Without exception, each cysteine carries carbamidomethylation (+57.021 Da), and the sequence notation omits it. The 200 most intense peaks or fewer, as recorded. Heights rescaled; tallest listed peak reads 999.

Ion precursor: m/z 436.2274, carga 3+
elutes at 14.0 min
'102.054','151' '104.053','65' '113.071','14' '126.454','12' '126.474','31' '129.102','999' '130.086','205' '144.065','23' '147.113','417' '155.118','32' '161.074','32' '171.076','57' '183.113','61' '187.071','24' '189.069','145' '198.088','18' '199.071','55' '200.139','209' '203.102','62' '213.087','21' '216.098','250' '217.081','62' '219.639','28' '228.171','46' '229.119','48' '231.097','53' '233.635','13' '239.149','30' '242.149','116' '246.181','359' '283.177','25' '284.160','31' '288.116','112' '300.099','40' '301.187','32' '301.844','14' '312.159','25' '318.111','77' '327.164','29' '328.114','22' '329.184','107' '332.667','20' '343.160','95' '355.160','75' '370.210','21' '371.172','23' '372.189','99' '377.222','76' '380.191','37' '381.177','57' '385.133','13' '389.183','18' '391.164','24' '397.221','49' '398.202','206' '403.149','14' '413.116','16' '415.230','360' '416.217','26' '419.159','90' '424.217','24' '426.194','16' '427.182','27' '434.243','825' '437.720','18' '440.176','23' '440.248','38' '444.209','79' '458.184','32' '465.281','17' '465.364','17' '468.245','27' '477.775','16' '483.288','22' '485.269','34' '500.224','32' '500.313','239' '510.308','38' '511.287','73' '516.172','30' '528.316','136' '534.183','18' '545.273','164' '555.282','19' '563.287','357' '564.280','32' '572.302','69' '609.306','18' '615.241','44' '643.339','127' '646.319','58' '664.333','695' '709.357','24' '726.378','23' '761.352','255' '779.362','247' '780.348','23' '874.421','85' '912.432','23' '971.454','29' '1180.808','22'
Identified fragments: y1 147.11, y2 246.18, y3 377.22, y4 434.24, y5 563.29, y6 664.33, y6^2+ 332.67, y7 779.36, b2 200.14, b3 301.19, b4 415.23, b5 528.32, b6 643.34, y1-H2O 129.10, y1-NH3 130.09, y2-H2O 228.17, y5-H2O 545.27, y6-H2O 646.32, y7-H2O 761.35, y7-H2O^2+ 381.18, b2-NH3 183.11, b3-H2O 283.18, b3-NH3 284.16, b4-H2O 397.22, b4-NH3 398.20, b5-H2O 510.31, b5-NH3 511.29, b7-H2O 726.38, int(GM-CO) 161.07, int(EG) 187.07, int(GM) 189.07, int(TN-H2O) 198.09, int(DT-H2O) 199.07, int(TE-CO) 203.10, int(TE-H2O) 213.09, int(TN) 216.10, int(DT) 217.08, int(LD) 229.12, int(TE) 231.10, int(EGM-H2O) 300.10, int(EGM) 318.11, int(TNL) 329.18, int(NLD) 343.16, int(DTEG) 403.15, int(TEGM) 419.16, int(TNLD) 444.21, immonium E 102.05, immonium M 104.05
Sequences that fit:
1. AKTNLDTEGMVK: very high, 99%
Error: +0.4 ppm
Intensity explained: 80%
Cleavages seen: 10 of 11
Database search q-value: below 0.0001
Source protein: Dihydrolipoyl dehydrogenase (SMACR_08297, A0A8S8ZJB7)
Residues: 425-436
Taxon: Sordaria macrospora

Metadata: The analysed material came from Sordaria macrospora. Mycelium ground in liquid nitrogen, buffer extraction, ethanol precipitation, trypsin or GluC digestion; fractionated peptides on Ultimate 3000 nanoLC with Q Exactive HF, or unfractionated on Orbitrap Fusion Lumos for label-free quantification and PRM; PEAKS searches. Experimental condition: strain: R19027 (wild type); genotype: wild type; genome: PRJNA391581; material: mycelium; time: 7 days; medium: BMM liquid medium; method: trypsin digestion, pH 8. Protease for the digest: trypsin.